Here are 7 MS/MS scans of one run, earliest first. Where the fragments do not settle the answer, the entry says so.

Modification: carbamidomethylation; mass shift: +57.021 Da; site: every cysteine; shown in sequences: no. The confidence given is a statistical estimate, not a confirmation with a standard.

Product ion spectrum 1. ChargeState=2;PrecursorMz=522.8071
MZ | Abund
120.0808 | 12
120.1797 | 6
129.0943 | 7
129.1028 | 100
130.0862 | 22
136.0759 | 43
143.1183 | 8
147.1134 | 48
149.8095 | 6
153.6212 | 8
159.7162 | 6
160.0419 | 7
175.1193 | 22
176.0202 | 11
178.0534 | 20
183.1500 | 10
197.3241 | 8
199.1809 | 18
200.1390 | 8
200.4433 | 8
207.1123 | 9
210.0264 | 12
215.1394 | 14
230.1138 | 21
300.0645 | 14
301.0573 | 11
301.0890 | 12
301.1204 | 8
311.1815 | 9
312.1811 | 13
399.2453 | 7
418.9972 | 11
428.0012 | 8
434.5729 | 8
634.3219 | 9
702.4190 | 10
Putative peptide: unknown

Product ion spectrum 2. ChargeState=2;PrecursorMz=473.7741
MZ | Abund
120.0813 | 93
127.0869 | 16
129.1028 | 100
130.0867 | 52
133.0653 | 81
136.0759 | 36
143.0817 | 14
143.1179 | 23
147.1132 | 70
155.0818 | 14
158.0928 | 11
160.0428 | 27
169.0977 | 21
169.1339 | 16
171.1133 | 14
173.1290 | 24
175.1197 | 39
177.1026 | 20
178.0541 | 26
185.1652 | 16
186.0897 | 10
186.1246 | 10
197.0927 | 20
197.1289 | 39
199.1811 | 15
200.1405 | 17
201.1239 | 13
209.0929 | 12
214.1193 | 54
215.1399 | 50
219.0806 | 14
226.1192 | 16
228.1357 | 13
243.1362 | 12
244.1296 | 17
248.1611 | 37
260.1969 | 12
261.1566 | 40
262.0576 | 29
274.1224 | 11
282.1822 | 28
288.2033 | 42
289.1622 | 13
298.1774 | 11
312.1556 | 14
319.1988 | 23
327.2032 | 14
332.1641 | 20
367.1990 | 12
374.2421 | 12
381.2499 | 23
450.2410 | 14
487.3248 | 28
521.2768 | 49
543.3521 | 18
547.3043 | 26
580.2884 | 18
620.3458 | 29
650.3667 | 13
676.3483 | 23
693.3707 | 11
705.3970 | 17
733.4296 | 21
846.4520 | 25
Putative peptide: VNLVAMATK
Match probability: 0.99
Alternative assignments: none close
Elemental formula: C41H75N11O12S
Calculated monoisotopic mass: 945.5317 Da
Share of listed intensity explained: 30%
Residues whose order the peaks leave open: V1-N2
Assigned peaks: 129.1028: y(1)-H2O, 147.1132: y(1), 214.1193: b(2), 130.0867: y(1)-NH3, 521.2768: y(5), 248.1611: y(2), 620.3458: y(6), 319.1988: y(3), 733.4296: y(7), 197.0927: b(2)-NH3, 450.2410: y(4), 327.2032: b(3), 274.1224: internal AMA, 186.1246: a(2)

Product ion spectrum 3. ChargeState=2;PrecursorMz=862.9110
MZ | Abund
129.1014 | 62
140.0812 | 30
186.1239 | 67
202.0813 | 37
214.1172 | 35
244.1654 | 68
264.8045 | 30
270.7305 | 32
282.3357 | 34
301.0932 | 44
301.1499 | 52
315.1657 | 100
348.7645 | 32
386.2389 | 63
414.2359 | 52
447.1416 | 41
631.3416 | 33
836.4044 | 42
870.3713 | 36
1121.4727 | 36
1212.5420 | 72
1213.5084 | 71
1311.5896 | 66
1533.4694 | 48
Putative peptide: LSNVVIDNSCESYPK
Match probability: 0.90
Alternative assignments: none close
Elemental formula: C73H117N19O27S
Calculated monoisotopic mass: 1723.8087 Da
Share of listed intensity explained: 48%
Residues whose order the peaks leave open: L1-N3, I6-N8, S9-Y13, P14-K15
Assigned peaks: 315.1657: b(3), 1212.5420: y(10), 244.1654: y(2), 1311.5896: y(11), 386.2389: a(4), 129.1014: y(1)-H2O, 301.1499: internal SNV, 414.2359: b(4), 870.3713: y(7)

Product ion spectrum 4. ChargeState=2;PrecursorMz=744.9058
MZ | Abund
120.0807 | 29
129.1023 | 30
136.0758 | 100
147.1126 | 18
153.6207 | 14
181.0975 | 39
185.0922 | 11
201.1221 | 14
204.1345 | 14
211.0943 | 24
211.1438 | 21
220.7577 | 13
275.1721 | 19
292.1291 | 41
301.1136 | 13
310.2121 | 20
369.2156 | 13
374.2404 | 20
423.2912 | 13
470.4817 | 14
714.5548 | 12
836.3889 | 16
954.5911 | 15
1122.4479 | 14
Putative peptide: YQQDGTPLVIVAGK
Match probability: 0.90
Alternative assignments: none close
Elemental formula: C67H109N17O21
Calculated monoisotopic mass: 1487.7984 Da
Share of listed intensity explained: 60%
Residues whose order the peaks leave open: Y1-Q2, Q3-D4, G5-I10
Assigned peaks: 136.0758: Imm-Y, 292.1291: b(2), 129.1023: y(1)-H2O, 211.1438: internal PL, 374.2404: y(4), 310.2121: internal PLV, 275.1721: y(3), 147.1126: y(1), 954.5911: y(10), 204.1345: y(2), 369.2156: internal GTPL, 301.1136: internal QDG

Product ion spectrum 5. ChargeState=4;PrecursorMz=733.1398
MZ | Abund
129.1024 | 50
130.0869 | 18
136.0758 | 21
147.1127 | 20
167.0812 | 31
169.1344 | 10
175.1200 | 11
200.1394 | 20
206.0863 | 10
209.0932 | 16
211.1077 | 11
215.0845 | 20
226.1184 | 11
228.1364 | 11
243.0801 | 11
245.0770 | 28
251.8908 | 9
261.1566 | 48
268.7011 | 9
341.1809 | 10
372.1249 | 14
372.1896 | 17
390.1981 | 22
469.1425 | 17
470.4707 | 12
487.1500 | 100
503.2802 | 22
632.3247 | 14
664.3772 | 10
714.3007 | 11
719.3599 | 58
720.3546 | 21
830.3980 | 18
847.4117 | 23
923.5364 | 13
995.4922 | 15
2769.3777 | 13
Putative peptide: no confident match

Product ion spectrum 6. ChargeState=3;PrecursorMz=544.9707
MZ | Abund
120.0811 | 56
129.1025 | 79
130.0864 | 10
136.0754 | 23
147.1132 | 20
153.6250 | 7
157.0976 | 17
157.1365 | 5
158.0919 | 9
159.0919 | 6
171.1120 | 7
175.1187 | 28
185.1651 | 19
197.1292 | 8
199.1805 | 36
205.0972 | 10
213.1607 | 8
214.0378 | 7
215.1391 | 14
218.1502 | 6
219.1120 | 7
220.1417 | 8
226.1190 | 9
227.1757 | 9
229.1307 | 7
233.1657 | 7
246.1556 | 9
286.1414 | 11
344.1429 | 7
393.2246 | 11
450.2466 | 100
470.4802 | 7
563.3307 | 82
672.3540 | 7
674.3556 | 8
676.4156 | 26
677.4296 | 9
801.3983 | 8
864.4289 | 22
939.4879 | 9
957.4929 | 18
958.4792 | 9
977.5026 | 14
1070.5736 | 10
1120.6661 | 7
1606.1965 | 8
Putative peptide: GVELDKDSLIIGFAR
Match probability: 0.99
Alternative assignments: none close
Elemental formula: C73H121N19O23
Calculated monoisotopic mass: 1631.8883 Da
Share of listed intensity explained: 67%
Residues whose order the peaks leave open: G1-V2, L4-L9
Assigned peaks: 450.2466: y(4), 563.3307: y(5), 129.1025: a(2), 120.0811: Imm-F, 199.1805: internal LI-CO, 175.1187: y(1), 676.4156: y(6), 957.4929: b(9), 157.0976: b(2), 393.2246: y(3), 286.1414: b(3), 1070.5736: b(10), 205.0972: internal GF, 227.1757: internal LI, 246.1556: y(2), 939.4879: b(9)-H2O, 158.0919: y(1)-NH3, 171.1120: internal IG, 229.1307: y(2)-NH3, 219.1120: internal FA

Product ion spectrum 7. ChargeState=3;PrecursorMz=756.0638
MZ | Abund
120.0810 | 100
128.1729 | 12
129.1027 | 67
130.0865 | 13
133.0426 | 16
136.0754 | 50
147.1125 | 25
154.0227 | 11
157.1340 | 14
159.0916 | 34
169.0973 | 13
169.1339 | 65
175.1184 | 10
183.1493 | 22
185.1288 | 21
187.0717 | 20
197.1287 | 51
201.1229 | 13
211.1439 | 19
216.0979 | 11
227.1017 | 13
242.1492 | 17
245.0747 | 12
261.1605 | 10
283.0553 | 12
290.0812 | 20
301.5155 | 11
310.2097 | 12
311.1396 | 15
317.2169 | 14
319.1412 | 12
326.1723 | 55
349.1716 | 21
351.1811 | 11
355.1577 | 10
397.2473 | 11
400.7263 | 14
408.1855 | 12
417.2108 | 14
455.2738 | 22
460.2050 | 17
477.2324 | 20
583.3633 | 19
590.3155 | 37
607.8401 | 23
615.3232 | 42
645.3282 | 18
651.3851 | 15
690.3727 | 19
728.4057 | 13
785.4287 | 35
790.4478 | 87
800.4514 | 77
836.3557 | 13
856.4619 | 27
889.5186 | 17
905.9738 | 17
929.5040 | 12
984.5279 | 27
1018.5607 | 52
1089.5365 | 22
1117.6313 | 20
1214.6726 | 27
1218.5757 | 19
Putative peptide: VKYFIVNALECEPLLQSDK
Match probability: 0.99
Alternative assignments: none close
Elemental formula: C103H164N24O31S
Calculated monoisotopic mass: 2265.1715 Da
Share of listed intensity explained: 34%
Residues whose order the peaks leave open: V1-I5, V6-L9, P13-L14, S17-D18
Assigned peaks: 120.0810: Imm-F, 800.4514: y(7), 129.1027: y(1)-H2O, 136.0754: Imm-Y, 590.3155: y(5), 147.1125: y(1), 1089.5365: y(9), 349.1716: y(3), 477.2324: y(4), 1218.5757: y(10), 211.1439: b(2)-NH3, 460.2050: y(4)-NH3, 133.0426: Imm-C(cam), 651.3851: b(5), 400.7263: y(7)++, 130.0865: y(1)-NH3, 929.5040: y(8)

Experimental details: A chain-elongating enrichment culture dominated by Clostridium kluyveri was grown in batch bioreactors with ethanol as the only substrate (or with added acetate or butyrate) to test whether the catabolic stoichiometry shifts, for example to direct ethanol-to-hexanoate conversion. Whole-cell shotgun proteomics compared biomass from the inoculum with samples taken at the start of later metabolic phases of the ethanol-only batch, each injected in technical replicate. Experimental condition: organism: Clostridium kluyveri-dominated enrichment culture; material: cell pellet; medium: mineral medium. Protease: trypsin. MS/MS on Q Exactive, fragmentation by HCD.